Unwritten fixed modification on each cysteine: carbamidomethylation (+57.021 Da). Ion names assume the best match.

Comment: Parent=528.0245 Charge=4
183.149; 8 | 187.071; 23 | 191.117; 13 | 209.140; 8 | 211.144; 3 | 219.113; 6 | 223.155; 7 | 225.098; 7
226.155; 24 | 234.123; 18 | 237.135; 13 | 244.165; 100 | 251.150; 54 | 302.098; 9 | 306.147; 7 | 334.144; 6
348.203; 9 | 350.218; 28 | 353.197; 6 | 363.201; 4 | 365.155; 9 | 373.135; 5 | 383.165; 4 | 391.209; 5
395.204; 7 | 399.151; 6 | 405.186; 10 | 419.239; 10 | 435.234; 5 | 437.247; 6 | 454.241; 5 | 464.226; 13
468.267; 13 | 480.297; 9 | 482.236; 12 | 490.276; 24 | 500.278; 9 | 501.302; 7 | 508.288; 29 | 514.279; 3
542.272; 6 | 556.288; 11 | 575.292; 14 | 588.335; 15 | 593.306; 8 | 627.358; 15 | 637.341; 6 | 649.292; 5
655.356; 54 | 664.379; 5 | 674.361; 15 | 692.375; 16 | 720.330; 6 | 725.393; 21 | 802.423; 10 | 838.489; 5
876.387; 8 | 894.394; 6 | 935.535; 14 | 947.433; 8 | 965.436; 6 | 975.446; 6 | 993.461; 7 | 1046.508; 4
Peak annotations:
y(2) 244.17
y(5) 501.30
y(6) 588.34
y(7) 725.39
y(7)(2+) 363.20
y(9) 935.54
y(9)(2+) 468.27
b(2) 251.15
b(3) 350.22
b(4) 437.25
b(5) 508.29
b(6) 655.36
b(7) 802.42
y(2)-H2O 226.16
b(4)-H2O 419.24
b(5)-H2O 490.28
b(6)-H2O 637.34
a(2) 223.16
a(6) 627.36
internal PL-CO 183.15
internal AD 187.07
internal AF-CO 191.12
internal HV-CO 209.14
internal PL 211.14
internal AF 219.11
internal HS 225.10
internal HV 237.14
internal DAD 302.10
internal PLH 348.20
internal ADAD 373.14
internal HSGT 383.17
internal HVSA 395.20
internal DADP 399.15
internal PLHS 435.23
internal PLHSGT 593.31
Peptide call: LHVSAFFADADPLHSGTVPK [confident]
Modifications: none
Elemental formula: C97H145N25O28
Mass error: -0.1 ppm
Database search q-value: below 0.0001
Protein's organism: Leishmania mexicana
Order not fixed by the main ion series: L1-H2, A8-D11, P12-L13, G16-V18, P19-K20

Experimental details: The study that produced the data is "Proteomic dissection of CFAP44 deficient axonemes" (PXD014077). The sample material stems from Leishmania mexicana MHOM/GT/2001/U1103. The sample: strain: MHOM/GT/2001/U1103 Cas9 T7; material: flagellar skeletons (axonemes) of promastigotes; genotype: parental (Cas9 T7); extract: detergent- and salt-insoluble flagellar skeleton fraction. The proteins were cleaved with trypsin. Setup: Q Exactive, HCD.